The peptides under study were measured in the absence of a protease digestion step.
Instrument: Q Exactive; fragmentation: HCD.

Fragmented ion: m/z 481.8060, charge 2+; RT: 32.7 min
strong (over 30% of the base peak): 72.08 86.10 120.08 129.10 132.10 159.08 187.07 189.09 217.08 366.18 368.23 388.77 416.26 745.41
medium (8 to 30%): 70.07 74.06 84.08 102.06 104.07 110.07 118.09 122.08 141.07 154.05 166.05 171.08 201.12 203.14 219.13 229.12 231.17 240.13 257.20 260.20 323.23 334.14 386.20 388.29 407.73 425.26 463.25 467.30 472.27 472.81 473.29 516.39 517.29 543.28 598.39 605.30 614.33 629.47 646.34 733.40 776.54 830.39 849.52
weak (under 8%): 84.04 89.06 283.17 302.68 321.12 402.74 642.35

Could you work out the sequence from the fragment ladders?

The precursor sits at m/z 481.8060 with charge 2+, so the neutral mass is 961.597 Da.

Reading from the C-terminal end, the y series starts at water plus a proton (19.018):
y1 132.10: +113.08 = L/I
y2 260.20: +128.10 = K
y3 388.29: +128.09 = K
y4 516.39: +128.10 = K
y5 629.47: +113.08 = L/I
y6 776.54: +147.07 = F
Beyond the last y ion, up to the whole peptide (MH+): 186.06 = a gap that may be W, or A + D, or E + G (this step gives no order)

With a proton (1.007) as the starting point, the b ladder from the N-terminus reads:
b(n) 187.07: +186.06 = a gap that may be W, or A + D, or E + G (this step gives no order)
b(n) 334.14: +147.07 = F

The steps fix [186.06]FLKKKL, where a mass stands for residues that they leave open. Each L may be isoleucine.

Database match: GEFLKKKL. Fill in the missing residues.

The gap of 186.06 is GE, calculated 186.064.
Calculated mass 961.596 Da; observed 961.597 Da.

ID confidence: secure
Identified fragments:
Imm-E-H2O: 84.04
Imm-K-NH3: 84.08
Imm-L/I: 86.10
Imm-E: 102.06
Imm-F: 120.08
y1: 132.10
a2: 159.08
b2: 187.07
y2: 260.20
b3: 334.14
y3: 388.29
y6++: 388.77
b7++: 416.26
parent-NH3++: 473.29
y4: 516.39
y5: 629.47
y6: 776.54